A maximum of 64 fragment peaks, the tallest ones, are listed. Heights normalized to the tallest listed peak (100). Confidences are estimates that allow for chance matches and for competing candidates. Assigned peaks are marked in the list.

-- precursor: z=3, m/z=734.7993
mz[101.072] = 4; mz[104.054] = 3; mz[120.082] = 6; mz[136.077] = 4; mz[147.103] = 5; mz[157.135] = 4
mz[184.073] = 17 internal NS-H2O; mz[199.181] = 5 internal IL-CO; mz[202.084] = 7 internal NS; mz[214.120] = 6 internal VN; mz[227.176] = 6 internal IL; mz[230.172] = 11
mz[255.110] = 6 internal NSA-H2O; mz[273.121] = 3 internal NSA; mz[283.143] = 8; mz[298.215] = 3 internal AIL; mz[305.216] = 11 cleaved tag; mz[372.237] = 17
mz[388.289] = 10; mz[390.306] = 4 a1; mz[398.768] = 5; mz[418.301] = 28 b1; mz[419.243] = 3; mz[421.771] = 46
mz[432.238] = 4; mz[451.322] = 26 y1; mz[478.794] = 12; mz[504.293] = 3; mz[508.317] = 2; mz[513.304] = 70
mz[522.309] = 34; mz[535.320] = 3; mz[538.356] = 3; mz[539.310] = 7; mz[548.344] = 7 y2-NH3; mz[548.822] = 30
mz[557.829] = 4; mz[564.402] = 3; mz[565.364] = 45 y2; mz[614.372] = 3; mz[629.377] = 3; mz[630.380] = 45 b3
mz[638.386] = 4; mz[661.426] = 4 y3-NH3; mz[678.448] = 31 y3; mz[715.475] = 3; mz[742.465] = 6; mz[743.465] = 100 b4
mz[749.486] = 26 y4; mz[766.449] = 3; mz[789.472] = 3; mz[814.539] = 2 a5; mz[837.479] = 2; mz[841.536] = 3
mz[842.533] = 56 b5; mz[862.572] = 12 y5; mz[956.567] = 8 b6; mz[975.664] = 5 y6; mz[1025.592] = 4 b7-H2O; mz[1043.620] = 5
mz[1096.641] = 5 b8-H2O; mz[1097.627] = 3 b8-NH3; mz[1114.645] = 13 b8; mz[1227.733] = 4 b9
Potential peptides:
* (tmtpro)-LPDLVNSAILLALNK(tmtpro) [almost certain]
Modifications: a TMTpro tag on the N-terminus and a TMTpro tag on K15 | Monoisotopic mass: 2201.3644 Da | Intensity explained: 59% | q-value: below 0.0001 | Source protein: Nuclear pore complex protein Nup133 (Nup133, Q8R0G9) | Position in protein: 659-673 | Protein's organism: Mus musculus | Measured neutral mass: 2201.376 Da | Order not fixed by the main ion series: P2-D3, S7-A8

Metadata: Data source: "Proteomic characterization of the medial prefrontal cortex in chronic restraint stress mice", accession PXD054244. The biological source of the sample is Mus musculus. The protein sample was treated with trypsin for digestion. Which instrument? Orbitrap Fusion Lumos.